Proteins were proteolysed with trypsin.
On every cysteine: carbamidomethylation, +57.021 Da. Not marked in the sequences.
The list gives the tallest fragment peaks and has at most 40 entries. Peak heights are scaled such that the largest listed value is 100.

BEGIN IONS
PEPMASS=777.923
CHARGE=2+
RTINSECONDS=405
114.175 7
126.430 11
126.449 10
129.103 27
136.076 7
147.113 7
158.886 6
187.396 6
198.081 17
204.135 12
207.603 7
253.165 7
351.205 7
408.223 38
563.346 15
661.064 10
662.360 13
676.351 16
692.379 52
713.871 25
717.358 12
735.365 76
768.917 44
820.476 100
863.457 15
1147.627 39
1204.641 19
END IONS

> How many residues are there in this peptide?
The peptide has 14 residues.

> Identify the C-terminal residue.
Lysine (K).

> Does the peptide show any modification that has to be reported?
None to report.

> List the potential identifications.
IRGHVEKPTEGFGK 99%

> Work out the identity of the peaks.
129.10 (y1-H2O); 147.11 (y1); 204.14 (y2); 253.17 (b2-NH3); 351.21 (y3); 408.22 (y4); 563.35 (b5); 676.35 (b12^2+); 692.38 (b6); 717.36 (y7-H2O); 735.37 (y7); 768.92 (p-H2O^2+); 820.48 (b7); 863.46 (y8); 1147.63 (b10); 1204.64 (b11)

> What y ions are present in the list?
y1, y2, y3, y4, y7 and y8.